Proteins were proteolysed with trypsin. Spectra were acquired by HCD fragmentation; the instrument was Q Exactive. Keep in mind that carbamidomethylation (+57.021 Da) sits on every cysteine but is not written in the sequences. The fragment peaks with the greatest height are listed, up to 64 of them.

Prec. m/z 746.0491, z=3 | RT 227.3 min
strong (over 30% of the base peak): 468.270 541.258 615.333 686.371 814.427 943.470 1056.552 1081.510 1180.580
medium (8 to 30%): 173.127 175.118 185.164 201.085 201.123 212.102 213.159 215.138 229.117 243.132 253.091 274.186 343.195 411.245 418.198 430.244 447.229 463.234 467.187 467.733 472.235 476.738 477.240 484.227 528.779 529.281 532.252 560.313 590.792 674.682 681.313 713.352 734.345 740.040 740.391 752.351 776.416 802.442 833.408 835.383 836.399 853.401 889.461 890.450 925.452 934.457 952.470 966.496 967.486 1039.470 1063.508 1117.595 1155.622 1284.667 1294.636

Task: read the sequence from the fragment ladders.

With m/z 746.0491 and charge 3+, the precursor has a neutral mass of 2235.125 Da.

y series read C-terminus first; origin at water plus a proton (19.018):
y1 175.118: +156.100 = R
y2 274.186: +99.068 = V
y3 411.245: +137.059 = H
y4 468.270: +57.025 = G
y5 615.333: +147.063 = F
y6 686.371: +71.038 = A
y7 814.427: +128.056 = Q
y8 943.470: +129.043 = E
y9 1056.552: +113.082 = L/I
y10 1155.622: +99.070 = V
y11 1284.667: +129.045 = E
From the final y ion to the full peptide (MH+): 951.47 = a gap of unknown composition

Starting from a proton (1.007), the b series reads from the N-terminus:
b 467.187: +466.180 = a gap of unknown composition
b 681.313: +214.126 = possibly L/I + T (order not shown)
b 752.351: +71.038 = A
b 853.401: +101.050 = T
b 952.470: +99.069 = V
b 1081.510: +129.040 = E
b 1180.580: +99.070 = V

Partial sequence: [466.180][214.126]ATVEVLEQAFGHVR. Each L may be isoleucine.

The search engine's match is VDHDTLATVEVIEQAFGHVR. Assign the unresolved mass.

- VDHD: calculated 466.181, observed 466.180
- TL: calculated 214.132, observed 214.126
Peptide mass: 2235.128 Da (calculated).

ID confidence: 0.99
Fragment matches: 173.127 [internal-TV-CO], 175.118 [y1], 185.164 [internal-VI-CO], 201.123 [internal-TV], 213.159 [internal-VI], 215.138 [internal-TL], 229.117 [internal-VE], 243.132 [internal-IE], 253.091 [internal-DH], 274.186 [y2], 411.245 [y3], 418.198 [b8-H2O 2+], 463.234 [y8-H2O 2+], 467.187 [b4], 467.733 [b9-H2O 2+], 468.270 [y4], 472.235 [y8 2+], 476.738 [b9 2+], 477.240 [b9 2+ iso1], 528.779 [y9 2+], 529.281 [y9 2+ iso1], 532.252 [b10-H2O 2+], 541.258 [b10 2+], 590.792 [b11 2+], 615.333 [y5], 674.682 [y18 3+], 681.313 [b6], 686.371 [y6], 734.345 [b7-H2O], 740.040 [prec-H2O 3+], 752.351 [b7], 814.427 [y7], 835.383 [b8-H2O], 853.401 [b8], 925.452 [y8-H2O], 934.457 [b9-H2O], 943.470 [y8], 952.470 [b9], 1056.552 [y9], 1063.508 [b10-H2O], 1081.510 [b10], 1155.622 [y10], 1180.580 [b11], 1284.667 [y11]